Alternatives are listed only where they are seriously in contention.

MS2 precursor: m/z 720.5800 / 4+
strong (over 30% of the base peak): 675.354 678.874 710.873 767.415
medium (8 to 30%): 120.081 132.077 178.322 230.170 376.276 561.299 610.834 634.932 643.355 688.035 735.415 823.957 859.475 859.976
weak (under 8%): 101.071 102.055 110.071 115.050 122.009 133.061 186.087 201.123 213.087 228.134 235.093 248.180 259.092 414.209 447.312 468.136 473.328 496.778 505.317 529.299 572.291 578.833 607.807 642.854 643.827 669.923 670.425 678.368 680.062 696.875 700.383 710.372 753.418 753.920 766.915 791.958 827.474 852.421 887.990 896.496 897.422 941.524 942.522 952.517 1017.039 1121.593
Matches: {"[+229.1629]-M[+15.9949]K[+229.1629]EEEVEALLAGQEDS[+79.9663]NGC[+45.9877]IN": "99%"}
PTMs: a TMT 6/10/11-plex tag on the N-terminus, oxidation on M1, a TMT 6/10/11-plex tag on K2, phosphorylation on S16 and methylthio (MMTS) blocking on C19; Chemical formula: C109[13C]8H194N27[15N]2O46PS3; Calculated monoisotopic mass: 2878.2842 Da; Precursor mass error: +2.3 ppm; Intensity explained: 55%; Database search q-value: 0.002; From protein: Myosin light chain 1/3, skeletal muscle isoform (Myl1, P05977); Organism: Mus musculus
Peak annotations: 101.071 Q immonium; 102.055 E immonium; 115.050 y1-H2O; 133.061 y1; 186.087 internal-GQ; 228.134 y2-H2O; 230.170 intact tag; 259.092 internal-EE; 496.778 b4++; 561.299 b5++; 610.834 b6++; 675.354 b7++; 710.873 b8++; 767.415 b9++; 823.957 b10++; 859.475 b11++; 859.976 b11++ 13C; 887.990 b12++; 1121.593 b5

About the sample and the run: This one is from Mus musculus. Experimental condition: strain: C57BL/6J; material: quadriceps muscle; extract: TiO2 phosphopeptide enrichment (acetyl-lysine flow-through); sex: male; mixed groups: young, aged, aged + Corylin, pooled reference. enzyme=trypsin. Data were collected on Orbitrap Fusion Lumos.